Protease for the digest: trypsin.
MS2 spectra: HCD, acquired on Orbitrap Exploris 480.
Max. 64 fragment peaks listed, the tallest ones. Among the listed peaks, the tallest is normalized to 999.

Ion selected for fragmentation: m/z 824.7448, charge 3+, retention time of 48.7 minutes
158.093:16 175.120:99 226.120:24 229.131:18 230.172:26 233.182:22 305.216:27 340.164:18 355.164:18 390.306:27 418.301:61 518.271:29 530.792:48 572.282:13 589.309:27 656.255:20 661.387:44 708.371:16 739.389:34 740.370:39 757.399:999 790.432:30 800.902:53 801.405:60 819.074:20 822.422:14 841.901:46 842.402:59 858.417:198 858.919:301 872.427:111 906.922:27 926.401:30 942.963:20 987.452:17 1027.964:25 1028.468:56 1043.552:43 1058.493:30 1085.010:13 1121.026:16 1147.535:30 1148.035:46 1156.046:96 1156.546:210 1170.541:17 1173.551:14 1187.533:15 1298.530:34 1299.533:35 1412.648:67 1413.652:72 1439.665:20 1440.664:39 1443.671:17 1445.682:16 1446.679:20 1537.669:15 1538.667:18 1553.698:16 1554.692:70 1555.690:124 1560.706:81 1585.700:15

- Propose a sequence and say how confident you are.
  (+304.21)-IGGEEGGRPQEADDPAAGSQAR (confidence 99%)

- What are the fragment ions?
  y1 (175.120), y5 (518.271), y6 (589.309), y8 (757.399), y9 (872.427), y10 (987.452), y11 (1058.493), y12 (1187.533), y14 (1412.648), y17^2 (841.901), y21^2 (1027.964), b1 (418.301), b4 (661.387), b5 (790.432), b8^2 (530.792), b13^2 (800.902), b14^2 (858.417), y1-17 (158.093), y2-17 (229.131), y6-17 (572.282), y8-18 (739.389), y8-17 (740.370), b8-17 (1043.552), a1 (390.306), precursor-17^3 (819.074), internal PQ (226.120), internal PQE (355.164), internal PQEADD (656.255), whole tag (305.216), b13^2 iso1 (801.405), y17^2 iso1 (842.402), b14^2 iso1 (858.919), y21^2 iso1 (1028.468), y14 iso1 (1413.652)

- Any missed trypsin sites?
  No, none.

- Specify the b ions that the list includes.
  b1, b4, b5, b8, b13 and b14.